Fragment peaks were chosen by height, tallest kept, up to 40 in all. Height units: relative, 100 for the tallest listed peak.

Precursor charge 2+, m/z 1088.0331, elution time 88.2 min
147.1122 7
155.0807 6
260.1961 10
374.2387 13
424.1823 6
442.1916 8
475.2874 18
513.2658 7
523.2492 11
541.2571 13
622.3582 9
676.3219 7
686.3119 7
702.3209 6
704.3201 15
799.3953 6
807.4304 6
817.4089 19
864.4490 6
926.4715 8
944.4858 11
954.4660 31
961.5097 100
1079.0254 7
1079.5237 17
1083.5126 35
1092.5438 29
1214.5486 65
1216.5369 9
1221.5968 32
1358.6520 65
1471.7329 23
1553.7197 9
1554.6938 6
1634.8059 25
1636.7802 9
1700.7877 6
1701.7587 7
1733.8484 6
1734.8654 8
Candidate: GPASEVYLHEMPGGQFTNLK (0.99)
Monoisotopic mass: 2174.0466 Da; Backbone bonds with an ion: 15 of 19; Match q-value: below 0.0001; Neutral mass: 2174.052 Da; Order taken from the database: G1-P2, A3-E5, G14-Q15
Fragment ions: 147.1122 is y(1), 155.0807 is b(2), 260.1961 is y(2), 374.2387 is y(3), 424.1823 is b(5)-H2O, 442.1916 is b(5), 475.2874 is y(4), 513.2658 is a(6), 523.2492 is b(6)-H2O, 541.2571 is b(6), 622.3582 is y(5), 686.3119 is b(7)-H2O, 704.3201 is b(7), 799.3953 is b(8)-H2O, 807.4304 is y(7), 817.4089 is b(8), 864.4490 is y(8), 926.4715 is a(9), 944.4858 is y(9)-NH3, 954.4660 is b(9), 961.5097 is y(9), 1079.0254 is p-H2O++, 1079.5237 is p-NH3++, 1083.5126 is b(10), 1092.5438 is y(10), 1214.5486 is b(11), 1221.5968 is y(11), 1358.6520 is y(12), 1471.7329 is y(13), 1553.7197 is b(15), 1634.8059 is y(14), 1700.7877 is b(16), 1733.8484 is y(15), 1734.8654 is y(15) M+1

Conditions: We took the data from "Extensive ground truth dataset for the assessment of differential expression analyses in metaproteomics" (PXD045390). The peptides come from proteins digested with trypsin. The instrument was Orbitrap Exploris 480, and the fragmentation method was HCD.